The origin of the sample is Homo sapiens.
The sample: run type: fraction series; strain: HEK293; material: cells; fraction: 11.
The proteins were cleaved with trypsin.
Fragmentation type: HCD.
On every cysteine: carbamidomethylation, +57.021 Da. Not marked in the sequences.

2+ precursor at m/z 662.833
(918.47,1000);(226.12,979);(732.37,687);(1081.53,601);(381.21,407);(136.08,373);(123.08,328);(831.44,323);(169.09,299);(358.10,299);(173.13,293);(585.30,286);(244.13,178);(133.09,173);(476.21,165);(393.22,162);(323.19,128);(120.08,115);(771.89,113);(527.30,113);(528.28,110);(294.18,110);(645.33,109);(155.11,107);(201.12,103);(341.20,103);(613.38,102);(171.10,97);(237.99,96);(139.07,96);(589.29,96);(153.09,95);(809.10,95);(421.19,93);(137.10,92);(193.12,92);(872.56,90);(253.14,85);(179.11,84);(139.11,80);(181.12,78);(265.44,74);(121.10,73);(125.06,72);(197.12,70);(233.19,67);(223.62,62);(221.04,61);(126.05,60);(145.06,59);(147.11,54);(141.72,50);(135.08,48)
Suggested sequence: [Carbamyl]-TVYSVFGFSFK - very strong, 99%
Theoretical neutral mass: 1323.6499 Da
Share of listed intensity explained: 56%
Bond coverage: 10 of 10
Species: Homo sapiens
Assignments: immonium F = 120.08; immonium Y = 136.08; b1 = 145.06; y1 = 147.11; b2-H2O = 226.12; b2 = 244.13; y2 = 294.18; y3 = 381.21; b4-H2O = 476.21; y4 = 528.28; y5 = 585.30; y6 = 732.37; y7 = 831.44; y8 = 918.47; y9 = 1081.53